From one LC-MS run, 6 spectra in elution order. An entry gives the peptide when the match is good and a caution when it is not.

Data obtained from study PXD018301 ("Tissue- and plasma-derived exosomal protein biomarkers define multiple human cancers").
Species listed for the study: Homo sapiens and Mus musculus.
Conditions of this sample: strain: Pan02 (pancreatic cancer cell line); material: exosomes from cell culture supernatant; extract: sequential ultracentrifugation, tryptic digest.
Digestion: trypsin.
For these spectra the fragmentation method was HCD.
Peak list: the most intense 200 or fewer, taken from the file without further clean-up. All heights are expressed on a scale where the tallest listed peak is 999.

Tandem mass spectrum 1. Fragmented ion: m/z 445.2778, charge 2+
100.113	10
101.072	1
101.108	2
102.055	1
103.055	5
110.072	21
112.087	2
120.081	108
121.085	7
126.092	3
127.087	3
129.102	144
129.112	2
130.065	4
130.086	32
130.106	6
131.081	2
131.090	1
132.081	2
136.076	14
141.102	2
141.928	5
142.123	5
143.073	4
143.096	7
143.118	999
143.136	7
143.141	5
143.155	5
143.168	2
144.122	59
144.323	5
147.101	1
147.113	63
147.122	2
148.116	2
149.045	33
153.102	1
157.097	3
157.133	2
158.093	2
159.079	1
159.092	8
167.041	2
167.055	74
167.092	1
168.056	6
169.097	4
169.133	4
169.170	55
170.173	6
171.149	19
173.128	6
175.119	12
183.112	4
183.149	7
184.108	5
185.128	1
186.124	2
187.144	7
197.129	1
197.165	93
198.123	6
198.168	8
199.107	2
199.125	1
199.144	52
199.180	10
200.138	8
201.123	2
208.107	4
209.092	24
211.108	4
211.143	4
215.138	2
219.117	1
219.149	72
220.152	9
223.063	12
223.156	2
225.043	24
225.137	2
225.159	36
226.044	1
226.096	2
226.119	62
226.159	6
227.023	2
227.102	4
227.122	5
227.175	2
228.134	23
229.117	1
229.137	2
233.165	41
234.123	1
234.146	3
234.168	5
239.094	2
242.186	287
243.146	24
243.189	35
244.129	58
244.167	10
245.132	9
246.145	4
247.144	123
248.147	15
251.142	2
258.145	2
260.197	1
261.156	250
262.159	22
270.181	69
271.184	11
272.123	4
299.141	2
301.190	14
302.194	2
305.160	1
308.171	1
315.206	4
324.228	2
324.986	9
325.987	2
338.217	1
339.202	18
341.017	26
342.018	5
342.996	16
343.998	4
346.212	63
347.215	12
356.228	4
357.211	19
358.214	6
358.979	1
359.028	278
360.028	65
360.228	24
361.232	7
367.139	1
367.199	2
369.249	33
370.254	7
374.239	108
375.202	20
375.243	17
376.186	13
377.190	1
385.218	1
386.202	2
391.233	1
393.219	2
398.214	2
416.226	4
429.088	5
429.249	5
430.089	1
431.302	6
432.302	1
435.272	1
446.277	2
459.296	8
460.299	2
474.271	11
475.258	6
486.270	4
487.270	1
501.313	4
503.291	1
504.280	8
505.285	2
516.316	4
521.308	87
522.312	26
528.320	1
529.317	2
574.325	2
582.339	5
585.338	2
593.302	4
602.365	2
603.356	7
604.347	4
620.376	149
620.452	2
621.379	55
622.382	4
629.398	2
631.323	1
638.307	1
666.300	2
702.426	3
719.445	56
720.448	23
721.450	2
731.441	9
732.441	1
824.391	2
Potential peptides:
* (+57.02)-VIVFLNK (70%)
Peak assignments:
101.11: immonium K
120.08: immonium F
121.09: immonium F 13C
129.10: a1
130.09: y1-NH3
131.09: y1-NH3 13C
147.11: y1
148.12: y1 13C
157.10: b1
242.19: a2
243.15: y2-H2O
243.19: a2 13C
244.13: y2-NH3
245.13: y2-NH3 13C
261.16: y2
262.16: y2 13C
270.18: b2
271.18: b2 13C
356.23: y3-H2O
357.21: y3-NH3
358.21: y3-NH3 13C
360.23: int. IVF
361.23: int. IVF 13C
369.25: b3
370.25: b3 13C
374.24: y3
375.20: int. FLN
375.24: y3 13C
474.27: int. VFLN
504.28: y4-NH3
505.29: y4-NH3 13C
516.32: b4
521.31: y4
522.31: y4 13C
620.38: y5
621.38: y5 13C
622.38: y5 13C2
629.40: b5

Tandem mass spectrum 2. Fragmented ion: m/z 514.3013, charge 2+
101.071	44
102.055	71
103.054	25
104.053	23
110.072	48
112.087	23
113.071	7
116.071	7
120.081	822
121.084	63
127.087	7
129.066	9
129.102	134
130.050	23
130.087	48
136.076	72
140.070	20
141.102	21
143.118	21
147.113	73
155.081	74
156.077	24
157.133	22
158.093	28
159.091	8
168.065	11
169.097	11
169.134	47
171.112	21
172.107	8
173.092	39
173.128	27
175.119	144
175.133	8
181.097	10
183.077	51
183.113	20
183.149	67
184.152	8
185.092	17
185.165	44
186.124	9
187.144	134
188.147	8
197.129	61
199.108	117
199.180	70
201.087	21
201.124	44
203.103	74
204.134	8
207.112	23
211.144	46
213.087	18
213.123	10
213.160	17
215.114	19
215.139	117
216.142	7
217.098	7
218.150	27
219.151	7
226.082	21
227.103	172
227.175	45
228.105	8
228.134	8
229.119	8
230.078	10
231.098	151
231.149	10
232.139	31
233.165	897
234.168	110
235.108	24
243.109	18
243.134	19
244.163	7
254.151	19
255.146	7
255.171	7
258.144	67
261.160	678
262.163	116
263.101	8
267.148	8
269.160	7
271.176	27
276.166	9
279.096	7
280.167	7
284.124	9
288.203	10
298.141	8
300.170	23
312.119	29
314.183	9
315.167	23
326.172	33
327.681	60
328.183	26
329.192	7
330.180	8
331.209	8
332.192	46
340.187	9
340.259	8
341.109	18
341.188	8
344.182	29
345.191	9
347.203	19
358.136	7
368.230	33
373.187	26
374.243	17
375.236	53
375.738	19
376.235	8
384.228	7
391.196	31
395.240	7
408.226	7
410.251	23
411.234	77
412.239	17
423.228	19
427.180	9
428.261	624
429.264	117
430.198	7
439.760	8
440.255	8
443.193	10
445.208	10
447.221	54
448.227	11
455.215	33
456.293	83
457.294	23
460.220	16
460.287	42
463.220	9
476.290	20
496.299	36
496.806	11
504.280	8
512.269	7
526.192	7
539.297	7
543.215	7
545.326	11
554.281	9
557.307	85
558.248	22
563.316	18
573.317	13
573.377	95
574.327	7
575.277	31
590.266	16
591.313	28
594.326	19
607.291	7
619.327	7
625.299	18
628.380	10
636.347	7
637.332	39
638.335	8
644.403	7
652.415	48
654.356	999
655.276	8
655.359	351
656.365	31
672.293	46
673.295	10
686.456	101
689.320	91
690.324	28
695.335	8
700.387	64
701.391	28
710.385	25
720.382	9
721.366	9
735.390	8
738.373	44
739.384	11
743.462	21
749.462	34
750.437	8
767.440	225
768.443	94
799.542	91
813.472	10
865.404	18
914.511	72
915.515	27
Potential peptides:
* IFLPEPVGR (99%)
Explained intensity: 62% | Cleavages seen: 8 of 8
Peak assignments:
102.06: immonium E
112.09: immonium R-NH3
120.08: immonium F
121.08: immonium F 13C
158.09: y1-NH3
169.13: int. PV-CO
175.12: y1
183.15: int. LP-CO
184.15: int. LP-CO 13C
197.13: int. PV
199.11: int. PE-CO
211.14: int. LP
215.11: y2-NH3
227.10: int. PE
228.11: int. PE 13C
232.14: y2
233.17: a2
234.17: a2 13C
254.15: int. PVG
261.16: b2
262.16: b2 13C
314.18: y3-NH3
326.17: int. EPV
327.68: y6++
328.18: y6++ 13C
331.21: y3
340.19: int. LPE
374.24: b3
384.23: y7++
410.25: y4-H2O
411.23: y4-NH3
412.24: y4-NH3 13C
428.26: y4
429.26: y4 13C
539.30: y5-H2O
557.31: y5
636.35: y6-H2O
637.33: y6-NH3
638.34: y6-NH3 13C
654.36: y6
655.36: y6 13C
656.37: y6 13C2
767.44: y7
768.44: y7 13C
914.51: y8
915.52: y8 13C

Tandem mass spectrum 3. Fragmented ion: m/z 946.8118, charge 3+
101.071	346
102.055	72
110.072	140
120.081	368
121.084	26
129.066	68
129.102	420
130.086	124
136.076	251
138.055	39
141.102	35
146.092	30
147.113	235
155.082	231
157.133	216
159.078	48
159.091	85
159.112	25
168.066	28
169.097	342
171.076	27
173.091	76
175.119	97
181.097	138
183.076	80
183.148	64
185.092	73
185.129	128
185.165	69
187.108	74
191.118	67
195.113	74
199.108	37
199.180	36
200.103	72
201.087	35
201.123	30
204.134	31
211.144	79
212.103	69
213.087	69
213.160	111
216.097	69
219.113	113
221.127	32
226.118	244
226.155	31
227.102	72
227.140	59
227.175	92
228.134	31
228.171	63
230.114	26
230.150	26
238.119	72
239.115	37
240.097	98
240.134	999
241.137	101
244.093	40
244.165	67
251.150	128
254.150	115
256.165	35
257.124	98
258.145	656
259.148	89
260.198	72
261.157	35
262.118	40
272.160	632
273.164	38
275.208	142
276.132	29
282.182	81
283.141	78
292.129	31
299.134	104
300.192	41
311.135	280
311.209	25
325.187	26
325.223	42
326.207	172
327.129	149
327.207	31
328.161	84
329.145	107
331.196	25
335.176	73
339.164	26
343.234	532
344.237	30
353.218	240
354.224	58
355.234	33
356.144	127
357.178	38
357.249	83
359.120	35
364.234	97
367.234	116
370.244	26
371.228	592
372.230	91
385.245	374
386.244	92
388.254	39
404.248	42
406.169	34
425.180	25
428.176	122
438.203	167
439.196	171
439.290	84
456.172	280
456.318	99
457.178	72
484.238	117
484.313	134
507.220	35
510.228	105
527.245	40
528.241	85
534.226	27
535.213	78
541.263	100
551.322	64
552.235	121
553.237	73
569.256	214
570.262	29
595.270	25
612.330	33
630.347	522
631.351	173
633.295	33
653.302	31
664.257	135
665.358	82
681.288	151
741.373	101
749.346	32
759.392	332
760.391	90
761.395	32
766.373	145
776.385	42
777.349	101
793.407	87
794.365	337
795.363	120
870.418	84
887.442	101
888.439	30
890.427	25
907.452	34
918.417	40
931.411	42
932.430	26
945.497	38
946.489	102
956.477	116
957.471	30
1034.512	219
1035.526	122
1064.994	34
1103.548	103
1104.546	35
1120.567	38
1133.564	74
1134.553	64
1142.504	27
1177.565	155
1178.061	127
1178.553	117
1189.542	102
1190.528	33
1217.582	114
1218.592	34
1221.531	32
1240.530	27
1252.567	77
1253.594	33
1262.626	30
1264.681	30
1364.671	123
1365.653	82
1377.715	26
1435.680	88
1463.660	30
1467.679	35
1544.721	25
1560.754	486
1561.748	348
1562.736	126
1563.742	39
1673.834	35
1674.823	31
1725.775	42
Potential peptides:
* VSAILPGAPDNELPSNEVFQEPEEKK picked at isotope +1 (90%)
Explained intensity: 54% | Cleavages seen: 15 of 25
Peak assignments:
101.07: immonium Q
102.06: immonium E
120.08: immonium F
121.08: immonium F 13C
129.10: y1-H2O
130.09: y1-NH3
147.11: y1
159.11: a2
169.10: b2-H2O
187.11: b2
226.12: int. PGA
230.15: a3
240.13: b3-H2O
241.14: b3-H2O 13C
254.15: int. SAI-H2O
258.15: b3
259.15: b3 13C
272.16: int. SAI
273.16: int. SAI 13C
275.21: y2
299.13: int. PSN
327.13: int. PDN
339.16: int. NEL-H2O
343.23: a4
344.24: a4 13C
353.22: b4-H2O
354.22: b4-H2O 13C
356.14: int. EPE
357.18: int. NEL
359.12: int. DNE
371.23: b4
372.23: b4 13C
385.25: int. SAIL
386.24: int. SAIL 13C
404.25: y3
428.18: int. PSNE
456.17: int. PDNE
456.32: a5
457.18: int. PDNE 13C
484.24: int. PEEK
484.31: b5
527.25: int. PSNEV
569.26: int. PDNEL
570.26: int. PDNEL 13C
612.33: y5-H2O
630.35: y5
631.35: y5 13C
741.37: y6-H2O
759.39: y6
760.39: y6 13C
761.40: y6 13C2
870.42: y7-NH3
887.44: y7
888.44: y7 13C
1034.51: y8
1064.99: y18++
1177.57: y21++
1178.06: y21++ 13C
1178.55: y21++ 13C2
1262.63: y10
1560.75: y13
1561.75: y13 13C
1673.83: y14

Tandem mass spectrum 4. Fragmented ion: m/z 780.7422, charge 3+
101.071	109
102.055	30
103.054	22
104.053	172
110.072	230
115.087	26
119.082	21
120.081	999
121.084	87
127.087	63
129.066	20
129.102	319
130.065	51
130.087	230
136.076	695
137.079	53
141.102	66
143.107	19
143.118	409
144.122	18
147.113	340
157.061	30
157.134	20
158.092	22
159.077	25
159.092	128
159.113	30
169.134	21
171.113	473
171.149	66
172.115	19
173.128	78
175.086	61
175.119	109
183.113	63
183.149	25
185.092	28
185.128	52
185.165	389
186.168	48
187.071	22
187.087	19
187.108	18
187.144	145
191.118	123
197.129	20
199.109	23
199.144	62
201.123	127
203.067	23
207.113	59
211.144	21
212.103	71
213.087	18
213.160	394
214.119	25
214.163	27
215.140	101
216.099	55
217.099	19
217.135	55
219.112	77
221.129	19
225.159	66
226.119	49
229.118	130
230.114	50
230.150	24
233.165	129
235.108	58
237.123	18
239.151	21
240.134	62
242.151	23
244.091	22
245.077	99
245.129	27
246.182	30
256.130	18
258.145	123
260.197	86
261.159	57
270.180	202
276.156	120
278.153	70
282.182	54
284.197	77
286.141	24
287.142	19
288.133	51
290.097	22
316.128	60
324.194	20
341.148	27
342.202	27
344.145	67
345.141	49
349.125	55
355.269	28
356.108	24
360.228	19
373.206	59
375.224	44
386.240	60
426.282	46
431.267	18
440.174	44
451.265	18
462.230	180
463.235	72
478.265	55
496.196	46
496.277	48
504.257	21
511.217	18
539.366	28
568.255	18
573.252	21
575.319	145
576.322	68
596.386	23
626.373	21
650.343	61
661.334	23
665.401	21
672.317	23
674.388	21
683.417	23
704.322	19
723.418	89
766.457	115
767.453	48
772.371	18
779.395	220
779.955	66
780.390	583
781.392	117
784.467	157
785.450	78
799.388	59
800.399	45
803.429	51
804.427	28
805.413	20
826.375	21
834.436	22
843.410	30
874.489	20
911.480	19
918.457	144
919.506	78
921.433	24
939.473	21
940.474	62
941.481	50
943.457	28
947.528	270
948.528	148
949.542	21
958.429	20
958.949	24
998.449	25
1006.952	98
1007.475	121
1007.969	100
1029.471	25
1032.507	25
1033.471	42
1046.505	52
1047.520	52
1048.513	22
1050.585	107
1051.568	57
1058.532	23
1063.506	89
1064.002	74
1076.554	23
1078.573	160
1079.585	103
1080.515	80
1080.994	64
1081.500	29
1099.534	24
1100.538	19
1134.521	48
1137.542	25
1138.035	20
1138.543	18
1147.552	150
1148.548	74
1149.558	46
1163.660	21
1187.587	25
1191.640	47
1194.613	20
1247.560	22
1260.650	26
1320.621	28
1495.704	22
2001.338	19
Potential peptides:
* VRAVIGSTYMLTQDEVLWEK picked at isotope +2 (99%)
Explained intensity: 39% | Cleavages seen: 16 of 19
Peak assignments:
101.07: immonium Q
102.06: immonium E
104.05: immonium M
120.08: b2-NH3++
129.10: y1-H2O
130.09: y1-NH3
136.08: immonium Y
137.08: immonium Y 13C
147.11: y1
159.09: immonium W
239.15: b2-NH3
258.15: y2-H2O
270.18: int. VIG
276.16: y2
284.20: int. AVI
342.20: int. EVL
344.15: int. DEV
345.14: int. TQD
426.28: b4
462.23: y3
463.24: y3 13C
539.37: b5
575.32: y4
576.32: y4 13C
596.39: b6
665.40: b7-H2O
674.39: y5
683.42: b7
766.46: b8-H2O
767.45: b8-H2O 13C
784.47: b8
803.43: y6
804.43: y6 13C
918.46: y7
947.53: b9
948.53: b9 13C
1046.51: y8
1078.57: b10
1079.59: b10 13C
1147.55: y9
1148.55: y9 13C
1149.56: y9 13C2
1260.65: y10

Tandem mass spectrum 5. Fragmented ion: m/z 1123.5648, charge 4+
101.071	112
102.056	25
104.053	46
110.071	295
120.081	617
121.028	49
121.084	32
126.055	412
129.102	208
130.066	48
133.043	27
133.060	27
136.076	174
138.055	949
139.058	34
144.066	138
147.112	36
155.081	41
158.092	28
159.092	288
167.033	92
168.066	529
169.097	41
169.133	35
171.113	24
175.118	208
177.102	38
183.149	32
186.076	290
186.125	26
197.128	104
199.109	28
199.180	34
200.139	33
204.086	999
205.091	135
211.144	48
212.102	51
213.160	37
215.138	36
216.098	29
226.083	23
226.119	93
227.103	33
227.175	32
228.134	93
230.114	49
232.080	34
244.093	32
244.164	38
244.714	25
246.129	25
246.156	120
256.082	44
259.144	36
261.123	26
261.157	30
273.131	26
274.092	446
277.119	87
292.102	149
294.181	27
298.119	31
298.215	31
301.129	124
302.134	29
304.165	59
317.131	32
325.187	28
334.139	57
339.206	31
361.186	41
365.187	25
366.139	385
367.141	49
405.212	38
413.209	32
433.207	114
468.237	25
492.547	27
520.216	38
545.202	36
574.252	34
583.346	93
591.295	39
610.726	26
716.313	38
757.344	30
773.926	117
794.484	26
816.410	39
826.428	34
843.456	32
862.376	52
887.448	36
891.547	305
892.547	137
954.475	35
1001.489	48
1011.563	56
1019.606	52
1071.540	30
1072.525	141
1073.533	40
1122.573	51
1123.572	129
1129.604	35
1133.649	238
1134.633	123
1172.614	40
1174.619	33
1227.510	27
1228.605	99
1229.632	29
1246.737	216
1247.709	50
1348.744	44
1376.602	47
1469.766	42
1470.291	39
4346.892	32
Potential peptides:
* VGFEWNEDGAGTNSSPGVQPARLTFPLDYHLNQPFIFVLR picked at isotope +2 (50%)
Peak assignments:
101.07: immonium Q
102.06: immonium E
110.07: immonium H
120.08: immonium F
121.08: immonium F 13C
129.10: a2
136.08: immonium Y
158.09: y1-NH3
159.09: immonium W
175.12: y1
212.10: int. AGT-H2O
230.11: int. AGT
244.09: int. DGA
304.17: b3
325.19: int. VQP
334.14: int. GFE
405.21: a4
433.21: b4
545.20: int. WNED
716.31: b6-NH3
773.93: y12++
794.48: y6
862.38: b7
891.55: y7
892.55: y7 13C
1019.61: y8
1133.65: y9
1246.74: y10

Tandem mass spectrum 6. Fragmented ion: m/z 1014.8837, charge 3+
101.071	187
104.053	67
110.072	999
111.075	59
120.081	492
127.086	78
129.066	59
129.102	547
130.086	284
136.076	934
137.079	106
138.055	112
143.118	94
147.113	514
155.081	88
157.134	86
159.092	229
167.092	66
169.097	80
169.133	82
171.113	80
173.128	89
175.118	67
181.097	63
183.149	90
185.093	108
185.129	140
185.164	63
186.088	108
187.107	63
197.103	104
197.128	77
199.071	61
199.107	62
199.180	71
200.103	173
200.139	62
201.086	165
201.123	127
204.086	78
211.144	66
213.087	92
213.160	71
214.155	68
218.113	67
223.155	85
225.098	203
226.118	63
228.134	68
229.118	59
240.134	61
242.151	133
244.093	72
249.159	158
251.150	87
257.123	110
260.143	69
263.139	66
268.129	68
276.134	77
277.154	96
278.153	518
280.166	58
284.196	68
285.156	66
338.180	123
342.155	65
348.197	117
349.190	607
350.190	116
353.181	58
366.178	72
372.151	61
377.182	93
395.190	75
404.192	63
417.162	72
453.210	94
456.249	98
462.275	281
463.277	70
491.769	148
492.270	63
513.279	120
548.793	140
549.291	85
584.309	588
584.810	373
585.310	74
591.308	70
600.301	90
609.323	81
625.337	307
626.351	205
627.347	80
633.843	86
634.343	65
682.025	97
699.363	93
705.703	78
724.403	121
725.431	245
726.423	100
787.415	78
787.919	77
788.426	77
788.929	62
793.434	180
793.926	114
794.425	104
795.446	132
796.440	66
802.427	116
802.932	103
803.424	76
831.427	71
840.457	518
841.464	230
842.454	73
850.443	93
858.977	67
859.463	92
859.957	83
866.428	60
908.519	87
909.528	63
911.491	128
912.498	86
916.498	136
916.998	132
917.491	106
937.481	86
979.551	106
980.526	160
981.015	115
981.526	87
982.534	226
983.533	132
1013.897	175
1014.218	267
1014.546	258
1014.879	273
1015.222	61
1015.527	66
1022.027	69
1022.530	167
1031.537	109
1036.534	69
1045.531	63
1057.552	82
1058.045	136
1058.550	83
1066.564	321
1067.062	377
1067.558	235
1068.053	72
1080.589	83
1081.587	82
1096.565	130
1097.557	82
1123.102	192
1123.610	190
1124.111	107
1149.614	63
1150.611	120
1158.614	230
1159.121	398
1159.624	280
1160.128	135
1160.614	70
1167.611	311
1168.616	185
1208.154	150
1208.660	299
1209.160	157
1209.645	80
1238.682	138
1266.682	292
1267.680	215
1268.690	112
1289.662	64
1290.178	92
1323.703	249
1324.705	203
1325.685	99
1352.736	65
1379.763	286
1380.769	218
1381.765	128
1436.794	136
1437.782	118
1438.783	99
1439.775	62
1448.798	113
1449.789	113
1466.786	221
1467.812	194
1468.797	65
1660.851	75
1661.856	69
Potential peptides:
* RLNEIVDAANAVISHIDQTALAVYIAMK picked at isotope +3 (99%)
Explained intensity: 73% | Cleavages seen: 24 of 27
Peak assignments:
101.07: immonium Q
104.05: immonium M
110.07: immonium H
111.08: immonium H 13C
127.09: b2-NH3++
129.10: y1-H2O
130.09: y1-NH3
136.08: immonium Y
137.08: immonium Y 13C
143.12: int. AV-CO
147.11: y1
157.13: int. AL-CO
171.11: int. AV
173.13: int. IS-CO
185.13: int. AL
185.16: int. IV-CO
186.09: int. AN
197.10: int. SH-CO
200.14: int. LN-CO
201.12: int. IS
213.16: int. IV
223.16: int. HI-CO
225.10: int. SH
228.13: int. LN
229.12: int. ID
244.09: int. NE
249.16: int. YI-CO
251.15: int. HI
257.12: int. AAN
260.14: y2-H2O
263.14: int. VY
277.15: int. YI
278.15: y2
284.20: int. AVI
285.16: int. NAV
338.18: int. ISH
349.19: y3
350.19: y3 13C
366.18: int. HID
372.15: int. DAAN
453.21: int. SHID
456.25: b8++
462.28: y4
463.28: y4 13C
491.77: b9++
492.27: b9++ 13C
513.28: b4
548.79: b10++
549.29: b10++ 13C
584.31: b11++
584.81: b11++ 13C
585.31: b11++ 13C2
625.34: y5
626.35: b5
633.84: b12++
634.34: b12++ 13C
724.40: y6
725.43: b6
787.42: y14++
787.92: y14++ 13C
788.43: y14++ 13C2
788.93: y14++ 13C3
793.43: b15-H2O++
793.93: b15-NH3++
794.43: b15-NH3++ 13C
795.45: y7
802.43: b15++
802.93: b15++ 13C
840.46: b7
841.46: b7 13C
850.44: b16-NH3++
858.98: b16++
908.52: y8
909.53: y8 13C
911.49: b8
912.50: b8 13C
916.50: b17++
917.00: b17++ 13C
917.49: b17++ 13C2
979.55: y9
980.53: b18++
982.53: b9
983.53: b9 13C
1022.03: b19-H2O++
1022.53: b19-NH3++
1057.55: b20-H2O++
1058.05: b20-NH3++
1058.55: b20-NH3++ 13C
1066.56: b20++
1067.06: b20++ 13C
1067.56: b20++ 13C2
1068.05: b20++ 13C3
1096.57: b10
1123.10: b21++
1123.61: b21++ 13C
1124.11: b21++ 13C2
1149.61: b11-H2O
1150.61: b11-H2O 13C
1158.61: b22++
1159.12: b22++ 13C
1159.62: b22++ 13C2
1160.13: b22++ 13C3
1167.61: b11
1168.62: b11 13C
1208.15: b23++
1208.66: y11
1238.68: a12
1266.68: b12
1267.68: b12 13C
1268.69: b12 13C2
1289.66: b24++
1323.70: y12
1324.71: y12 13C
1379.76: b13
1380.77: b13 13C
1381.77: b13 13C2
1436.79: y13
1448.80: b14-H2O
1449.79: b14-NH3
1466.79: b14
1660.85: y15
1661.86: y15 13C